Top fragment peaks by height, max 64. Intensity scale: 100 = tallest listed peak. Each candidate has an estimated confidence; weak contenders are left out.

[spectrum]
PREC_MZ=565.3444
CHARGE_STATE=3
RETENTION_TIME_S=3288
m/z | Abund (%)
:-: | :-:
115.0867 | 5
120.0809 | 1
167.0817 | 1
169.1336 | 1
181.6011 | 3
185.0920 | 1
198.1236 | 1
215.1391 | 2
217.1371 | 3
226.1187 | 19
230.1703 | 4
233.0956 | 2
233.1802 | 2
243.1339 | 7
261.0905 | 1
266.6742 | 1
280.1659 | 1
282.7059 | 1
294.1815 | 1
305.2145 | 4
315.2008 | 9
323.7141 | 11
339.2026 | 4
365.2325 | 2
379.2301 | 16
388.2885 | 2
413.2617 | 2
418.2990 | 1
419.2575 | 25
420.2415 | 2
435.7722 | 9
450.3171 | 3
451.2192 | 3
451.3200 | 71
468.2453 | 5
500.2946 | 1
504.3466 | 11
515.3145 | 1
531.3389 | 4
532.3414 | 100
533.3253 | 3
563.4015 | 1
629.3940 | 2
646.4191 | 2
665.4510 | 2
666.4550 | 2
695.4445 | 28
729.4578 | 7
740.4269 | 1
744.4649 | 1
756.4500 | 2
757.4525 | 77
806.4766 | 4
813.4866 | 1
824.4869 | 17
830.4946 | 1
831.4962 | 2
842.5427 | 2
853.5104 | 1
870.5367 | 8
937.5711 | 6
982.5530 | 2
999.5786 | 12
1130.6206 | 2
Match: [TMTpro]-NLPQLEMLK[TMTpro], 0.99
Calculated monoisotopic mass: 1693.0094 Da; Cleavages seen: 8 of 8; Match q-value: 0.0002; Protein match: Prefoldin subunit 5 (Pfdn5, Q9WU28); Protein positions: 11-19; Protein's organism: Mus musculus; Stretches of unproven order: none
Assignments:
m/z 198.1236: internal-PQ-CO
m/z 215.1391: internal-LE-CO
m/z 226.1187: internal-PQ
m/z 233.0956: internal-EM-CO
m/z 243.1339: internal-LE
m/z 261.0905: internal-EM
m/z 282.7059: y2(2+)
m/z 305.2145: intact tag
m/z 339.2026: internal-LPQ
m/z 419.2575: b1
m/z 451.3200: y1
m/z 468.2453: internal-PQLE
m/z 504.3466: a2
m/z 515.3145: b2-NH3
m/z 532.3414: b2
m/z 629.3940: b3
m/z 695.4445: y3
m/z 729.4578: a4
m/z 740.4269: b4-NH3
m/z 757.4525: b4
m/z 806.4766: y4-H2O
m/z 824.4869: y4
m/z 842.5427: a5
m/z 853.5104: b5-NH3
m/z 870.5367: b5
m/z 937.5711: y5
m/z 982.5530: b6-NH3
m/z 999.5786: b6
m/z 1130.6206: b7

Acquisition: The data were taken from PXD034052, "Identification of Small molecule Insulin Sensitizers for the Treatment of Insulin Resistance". Material from Mus musculus was analysed. The study develops a luminescence-based high-throughput assay for GLUT4 translocation and identifies a small-molecule insulin sensitizer that acts through Unc119 proteins, independently of PPAR. Proteomics samples were TMTpro 16-plex labelled, pooled and fractionated, so each run holds a mix of conditions. Experimental condition: multiplex: pooled TMTpro-16plex channels of mixed experimental conditions. The protease here was trypsin. For these measurements the instrument was Orbitrap Eclipse and fragmentation was done by HCD.